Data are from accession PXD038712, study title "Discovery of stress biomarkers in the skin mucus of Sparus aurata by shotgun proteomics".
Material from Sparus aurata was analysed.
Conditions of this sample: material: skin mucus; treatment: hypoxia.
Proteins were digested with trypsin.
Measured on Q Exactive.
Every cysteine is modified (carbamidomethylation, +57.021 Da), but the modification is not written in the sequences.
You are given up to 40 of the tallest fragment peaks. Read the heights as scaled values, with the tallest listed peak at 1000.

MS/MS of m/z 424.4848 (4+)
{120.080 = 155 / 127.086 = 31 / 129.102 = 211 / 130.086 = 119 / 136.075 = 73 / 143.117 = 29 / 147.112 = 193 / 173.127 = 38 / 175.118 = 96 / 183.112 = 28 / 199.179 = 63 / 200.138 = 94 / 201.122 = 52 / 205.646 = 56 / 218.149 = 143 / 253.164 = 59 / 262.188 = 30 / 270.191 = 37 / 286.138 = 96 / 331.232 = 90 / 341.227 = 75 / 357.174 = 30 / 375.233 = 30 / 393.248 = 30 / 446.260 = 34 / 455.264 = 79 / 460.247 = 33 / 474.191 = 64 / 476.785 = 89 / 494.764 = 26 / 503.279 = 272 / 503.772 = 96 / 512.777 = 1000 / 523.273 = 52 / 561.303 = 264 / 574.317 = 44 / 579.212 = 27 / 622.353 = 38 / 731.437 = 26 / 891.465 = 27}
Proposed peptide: LRAPLSRDDPAGDLAK
Assignment confidence: 99%
Modified residues: none; Bonds covered: 10 of 15; Order taken from the database: L1-R2, P4-D8
Annotated peaks:
{120.080 = 155 <unknown> / 127.086 = 31 <b2-NH3++> / 129.102 = 211 <y1-H2O+> / 130.086 = 119 <y1-NH3+> / 136.075 = 73 <unknown> / 143.117 = 29 <unknown> / 147.112 = 193 <y1+> / 173.127 = 38 <unknown> / 175.118 = 96 <unknown> / 183.112 = 28 <unknown> / 199.179 = 63 <unknown> / 200.138 = 94 <y2-H2O+> / 201.122 = 52 <y2-NH3+> / 205.646 = 56 <unknown> / 218.149 = 143 <y2+> / 253.164 = 59 <b2-NH3+> / 262.188 = 30 <unknown> / 270.191 = 37 <b2+> / 286.138 = 96 <int(GDL)> / 331.232 = 90 <y3+> / 341.227 = 75 <b3+> / 357.174 = 30 <int(AGDL)> / 375.233 = 30 <unknown> / 393.248 = 30 <unknown> / 446.260 = 34 <y4+> / 455.264 = 79 <b8++> / 460.247 = 33 <unknown> / 474.191 = 64 <int(SRDD)> / 476.785 = 89 <unknown> / 494.764 = 26 <unknown> / 503.279 = 272 <y5+> / 503.772 = 96 <b9-H2O++> / 512.777 = 1000 <b9++> / 523.273 = 52 <unknown> / 561.303 = 264 <b10++> / 574.317 = 44 <y6+> / 579.212 = 27 <unknown> / 622.353 = 38 <unknown> / 731.437 = 26 <unknown> / 891.465 = 27 <unknown>}